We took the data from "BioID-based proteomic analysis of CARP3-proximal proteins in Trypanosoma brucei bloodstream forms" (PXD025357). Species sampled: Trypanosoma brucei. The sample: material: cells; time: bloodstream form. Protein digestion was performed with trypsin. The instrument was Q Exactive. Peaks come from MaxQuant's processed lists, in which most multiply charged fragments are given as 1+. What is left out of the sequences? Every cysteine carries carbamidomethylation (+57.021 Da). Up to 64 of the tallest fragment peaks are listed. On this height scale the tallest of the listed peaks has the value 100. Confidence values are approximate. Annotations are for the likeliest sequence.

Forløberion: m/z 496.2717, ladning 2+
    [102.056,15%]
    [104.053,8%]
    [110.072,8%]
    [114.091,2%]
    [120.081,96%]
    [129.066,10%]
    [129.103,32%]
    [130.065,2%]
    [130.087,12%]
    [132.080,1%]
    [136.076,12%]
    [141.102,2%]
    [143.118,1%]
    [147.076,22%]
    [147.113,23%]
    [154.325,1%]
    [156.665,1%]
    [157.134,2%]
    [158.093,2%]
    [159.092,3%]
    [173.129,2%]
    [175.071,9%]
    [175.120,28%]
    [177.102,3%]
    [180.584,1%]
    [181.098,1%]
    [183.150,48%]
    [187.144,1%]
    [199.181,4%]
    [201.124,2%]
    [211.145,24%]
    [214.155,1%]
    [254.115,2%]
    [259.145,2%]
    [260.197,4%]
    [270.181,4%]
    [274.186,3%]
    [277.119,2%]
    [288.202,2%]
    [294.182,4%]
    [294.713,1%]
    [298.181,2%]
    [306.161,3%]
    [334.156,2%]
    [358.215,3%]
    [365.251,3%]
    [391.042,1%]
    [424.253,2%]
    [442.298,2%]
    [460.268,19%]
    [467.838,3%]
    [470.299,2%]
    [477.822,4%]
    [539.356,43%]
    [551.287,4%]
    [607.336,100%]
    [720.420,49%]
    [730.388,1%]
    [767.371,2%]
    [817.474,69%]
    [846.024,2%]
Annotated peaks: 175.120 is y(1); 274.186 is y(2); 460.268 is y(3); 607.336 is y(4); 720.420 is y(5); 817.474 is y(6); 175.071 is b(2); 158.093 is y(1)-NH3; 254.115 is b(3)-H2O; 147.076 is a(2); 183.150 is int PL-CO; 211.145 is int PL; 306.161 is int FW-CO; 334.156 is int FW; 358.215 is int PLF; 120.081 is imm. F; 159.092 is imm. W
Best match: SSPLFWVR
Confidence: secure, 99%
Theoretical neutral mass: 990.5287 Da | Precursor error: +0.1 ppm | Cleavages seen: 6 of 7 | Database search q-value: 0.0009 | Organism: Trypanosoma brucei | Measured neutral mass: 990.529 Da | Stretches of unproven order: none